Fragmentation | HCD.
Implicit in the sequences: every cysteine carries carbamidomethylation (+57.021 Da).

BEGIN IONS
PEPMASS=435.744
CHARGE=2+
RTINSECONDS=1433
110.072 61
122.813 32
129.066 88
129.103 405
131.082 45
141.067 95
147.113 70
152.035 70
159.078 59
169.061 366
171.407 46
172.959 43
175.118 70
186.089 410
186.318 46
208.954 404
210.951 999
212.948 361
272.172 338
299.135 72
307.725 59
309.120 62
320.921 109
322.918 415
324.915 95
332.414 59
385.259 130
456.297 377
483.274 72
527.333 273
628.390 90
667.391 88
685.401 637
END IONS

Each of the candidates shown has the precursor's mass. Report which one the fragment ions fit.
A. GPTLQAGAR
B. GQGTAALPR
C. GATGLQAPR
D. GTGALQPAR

B = GQGTAALPR. Matched b and y ion counts: 1 for A, 8 for B, 3 for C and 2 for D.

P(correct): 99%
Identified fragments:
m/z 175.12: y1+
m/z 272.17: y2+
m/z 385.26: y3+
m/z 456.30: y4+
m/z 527.33: y5+
m/z 628.39: y6+
m/z 685.40: y7+
m/z 186.09: b2+
m/z 667.39: y7-H2O+
m/z 169.06: b2-NH3+
m/z 131.08: int(GT-CO)
m/z 141.07: int(GT-H2O)
m/z 159.08: int(GT)